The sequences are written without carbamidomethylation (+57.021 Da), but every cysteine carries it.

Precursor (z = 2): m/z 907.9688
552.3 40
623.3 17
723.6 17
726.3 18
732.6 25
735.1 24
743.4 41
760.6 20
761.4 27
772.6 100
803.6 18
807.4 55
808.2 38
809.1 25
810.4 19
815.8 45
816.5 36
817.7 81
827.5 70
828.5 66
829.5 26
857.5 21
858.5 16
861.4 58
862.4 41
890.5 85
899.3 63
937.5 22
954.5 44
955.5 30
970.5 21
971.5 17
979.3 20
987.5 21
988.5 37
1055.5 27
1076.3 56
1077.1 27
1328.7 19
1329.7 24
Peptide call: LASPEYVN(+0.98)LPINGNGKQ
Certainty: likely
Other possibilities: LASPEYVNLPINGN(+0.98)GKQ (long shot); LASPEYVNLPIN(+0.98)GNGKQ (long shot)
Neutral mass: 1813.923 Da
Peak labels for the leading candidate: b7 = 760.6, y14^2+ = 772.6, y8-NH3 = 810.4, y15^2+ = 815.8, y8 = 827.5, b8-H2O = 857.5, parent-H2O^2+ = 899.3, b9-H2O = 970.5, b9 = 988.5, y10 = 1055.5

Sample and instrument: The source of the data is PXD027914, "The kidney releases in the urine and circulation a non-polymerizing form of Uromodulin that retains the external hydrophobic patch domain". Sample source (organism): Homo sapiens. For digestion, chymotrypsin was used. Fragmentation used: CID. Fragment masses are of low resolution, good to about 0.5 m/z.